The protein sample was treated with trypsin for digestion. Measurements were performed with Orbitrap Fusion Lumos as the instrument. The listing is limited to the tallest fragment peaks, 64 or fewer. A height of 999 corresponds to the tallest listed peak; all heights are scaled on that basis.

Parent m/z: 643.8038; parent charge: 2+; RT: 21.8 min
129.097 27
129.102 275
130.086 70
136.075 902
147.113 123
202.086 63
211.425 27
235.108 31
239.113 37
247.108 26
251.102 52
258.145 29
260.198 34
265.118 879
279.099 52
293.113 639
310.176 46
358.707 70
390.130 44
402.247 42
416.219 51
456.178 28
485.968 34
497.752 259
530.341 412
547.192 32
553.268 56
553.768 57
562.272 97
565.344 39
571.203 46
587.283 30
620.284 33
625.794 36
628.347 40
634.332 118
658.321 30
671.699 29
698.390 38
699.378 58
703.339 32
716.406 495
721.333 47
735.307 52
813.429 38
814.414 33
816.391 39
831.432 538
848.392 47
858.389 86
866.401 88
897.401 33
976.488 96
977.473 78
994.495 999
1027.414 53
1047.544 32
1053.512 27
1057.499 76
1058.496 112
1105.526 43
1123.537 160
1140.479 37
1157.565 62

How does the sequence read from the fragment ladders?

The 2+ precursor at m/z 643.8038 corresponds to a neutral mass of 1285.593 Da.

y series from the C-terminal end, starting value H2O + H+ (19.018):
y1 147.113: +128.095 = K
y2 260.198: +113.085 = L/I
y4 530.341: +270.143 = a mass that would fit N + R
y(n) 716.406: +186.065 = a mass that would fit W, or A + D, or E + G
y(n) 831.432: +115.026 = D
y(n) 994.495: +163.063 = Y
y(n) 1123.537: +129.042 = E
Last y ion to MH+: 163.06 = Y

b ladder, starting at 1.007 for a proton, read from the N-terminus:
b2 293.113: +292.106 = a mass that would fit E + Y
b3 456.178: +163.065 = Y
b4 571.203: +115.025 = D
b(n) 1027.414: +456.211 = an unresolved gap
Between the last b ion and the whole peptide (MH+ - H2O): 241.18 = a mass that would fit K + L/I

The steps fix YEYD(186.065 Da)(270.143 Da)LK, where a mass stands for residues that they leave open. L stands for leucine or isoleucine, which have the same mass.

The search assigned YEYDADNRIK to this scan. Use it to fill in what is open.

Gap 186.065 -> AD (186.064)
Gap 270.143 -> NR (270.144)
Calculated mass 1285.594 Da; observed 1285.593 Da.

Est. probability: 99%
Fragment ions:
y(1)-H2O: 129.102
y(1)-NH3: 130.086
immonium Y: 136.075
y(1): 147.113
internal YD-CO: 251.102
y(2): 260.198
a(2): 265.118
internal YD: 279.099
b(2): 293.113
y(6) 2+: 358.707
y(7) 2+: 416.219
b(3): 456.178
y(8) 2+: 497.752
y(4): 530.341
y(9)-H2O 2+: 553.268
y(9)-H2O 2+ isotope: 553.768
y(9) 2+: 562.272
b(4): 571.203
y(5)-NH3: 628.347
y(6)-H2O: 698.390
y(6)-NH3: 699.378
y(6): 716.406
y(7)-H2O: 813.429
y(7): 831.432
y(8)-H2O: 976.488
y(8)-NH3: 977.473
y(8): 994.495
b(8): 1027.414
y(9)-H2O: 1105.526
y(9): 1123.537